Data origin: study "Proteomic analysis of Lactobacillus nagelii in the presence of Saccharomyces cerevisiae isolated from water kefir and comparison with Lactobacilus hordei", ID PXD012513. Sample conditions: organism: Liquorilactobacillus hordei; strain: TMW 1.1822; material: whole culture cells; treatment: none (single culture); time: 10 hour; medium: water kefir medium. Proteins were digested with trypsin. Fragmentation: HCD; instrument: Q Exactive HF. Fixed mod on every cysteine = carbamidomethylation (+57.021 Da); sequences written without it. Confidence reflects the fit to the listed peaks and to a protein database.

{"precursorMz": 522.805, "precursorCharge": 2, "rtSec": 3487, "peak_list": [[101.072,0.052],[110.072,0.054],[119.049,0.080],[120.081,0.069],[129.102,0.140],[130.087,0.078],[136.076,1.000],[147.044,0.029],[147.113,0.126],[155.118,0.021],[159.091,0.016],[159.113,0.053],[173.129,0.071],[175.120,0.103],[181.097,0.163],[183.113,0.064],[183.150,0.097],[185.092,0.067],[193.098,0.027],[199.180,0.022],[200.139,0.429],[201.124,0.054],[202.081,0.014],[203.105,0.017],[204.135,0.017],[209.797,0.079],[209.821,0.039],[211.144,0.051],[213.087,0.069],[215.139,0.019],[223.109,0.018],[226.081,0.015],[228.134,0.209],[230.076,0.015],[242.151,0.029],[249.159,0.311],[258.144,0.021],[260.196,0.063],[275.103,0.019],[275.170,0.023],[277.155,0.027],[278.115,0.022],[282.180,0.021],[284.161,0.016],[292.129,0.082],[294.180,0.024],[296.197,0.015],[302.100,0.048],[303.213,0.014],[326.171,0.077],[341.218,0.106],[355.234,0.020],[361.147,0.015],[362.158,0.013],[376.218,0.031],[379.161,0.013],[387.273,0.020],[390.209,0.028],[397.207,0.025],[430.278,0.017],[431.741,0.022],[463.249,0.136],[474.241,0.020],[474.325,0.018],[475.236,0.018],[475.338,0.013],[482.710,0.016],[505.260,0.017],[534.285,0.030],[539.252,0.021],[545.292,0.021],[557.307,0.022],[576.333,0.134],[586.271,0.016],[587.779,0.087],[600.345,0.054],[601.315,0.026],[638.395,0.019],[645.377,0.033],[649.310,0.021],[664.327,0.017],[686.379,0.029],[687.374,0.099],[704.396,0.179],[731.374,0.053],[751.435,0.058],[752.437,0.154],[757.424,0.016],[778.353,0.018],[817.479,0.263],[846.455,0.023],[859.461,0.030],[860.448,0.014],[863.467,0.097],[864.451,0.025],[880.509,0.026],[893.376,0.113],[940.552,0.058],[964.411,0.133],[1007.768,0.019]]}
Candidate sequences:
1) NLIQISTQK [high]
PTMs: none; Elemental formula: C45H81N13O15; Matched intensity: 34%; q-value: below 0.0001; Protein's organism: Liquorilactobacillus hordei; Stretches of unproven order: N1-L2
Peaks accounted for:
imm. Q 101.072
y1-H2O 129.102
y1-NH3 130.087
y1 147.113
a2 200.139
b2 228.134
y2-NH3 258.144
y2 275.170
b3 341.218
int LIQ 355.234
y3 376.218
y4 463.249
y5 576.333
y6-H2O 686.379
y6-NH3 687.374
y6 704.396
b7-H2O 752.437
y7 817.479